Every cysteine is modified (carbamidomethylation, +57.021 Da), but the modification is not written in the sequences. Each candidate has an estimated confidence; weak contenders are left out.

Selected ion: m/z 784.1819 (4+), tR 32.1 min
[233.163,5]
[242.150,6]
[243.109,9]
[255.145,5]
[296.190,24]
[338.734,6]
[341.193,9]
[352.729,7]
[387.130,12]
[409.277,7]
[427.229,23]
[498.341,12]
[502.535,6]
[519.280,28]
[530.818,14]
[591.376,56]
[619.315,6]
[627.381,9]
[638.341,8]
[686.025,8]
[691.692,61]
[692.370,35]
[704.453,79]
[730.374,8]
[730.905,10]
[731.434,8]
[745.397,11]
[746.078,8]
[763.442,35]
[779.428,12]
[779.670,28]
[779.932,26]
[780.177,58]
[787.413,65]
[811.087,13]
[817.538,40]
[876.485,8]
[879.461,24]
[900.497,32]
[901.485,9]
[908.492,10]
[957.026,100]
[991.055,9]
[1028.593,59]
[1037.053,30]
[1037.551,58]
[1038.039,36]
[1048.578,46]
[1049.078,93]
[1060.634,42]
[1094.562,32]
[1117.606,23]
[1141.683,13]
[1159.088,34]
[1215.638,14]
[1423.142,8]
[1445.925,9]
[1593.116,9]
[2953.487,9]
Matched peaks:
| m/z | ion |
|---|---|
| 498.341 | y4 |
| 627.381 | y5 |
| 787.413 | y6 |
| 900.497 | y7 |
| 1037.551 | y8 |
| 519.280 | y8++ |
| 908.492 | y15++ |
| 957.026 | y16++ |
| 638.341 | y16+++ |
| 1037.053 | y17++ |
| 691.692 | y17+++ |
| 1094.562 | y18++ |
| 591.376 | b5 |
| 296.190 | b5++ |
| 704.453 | b6 |
| 352.729 | b6++ |
| 817.538 | b7 |
| 409.277 | b7++ |
| 1060.634 | b9 |
| 530.818 | b9++ |
| 991.055 | b17++ |
| 1048.578 | b18++ |
| 255.145 | y2-NH3 |
| 779.428 | prec-H2O++++ |
| 779.670 | prec-NH3++++ |
| 242.150 | LQ internal |
| 1049.078 | b18++ isotope |
First choice: RHILAILQDCPSLRPPIDHLCELLPR as its M+1 isotope
Probability correct: 0.90
Other contenders: none found
PTMs: only the fixed ones
Molecular formula: C138H230N42O37S2
Monoisotopic mass: 3131.6848 Da
Explained intensity: 62%
Bonds covered: 13 of 25
Residues the ladder does not order: R1-A5, S12-I17, L23-R26

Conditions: The sample is from Homo sapiens. Fragmentation | HCD.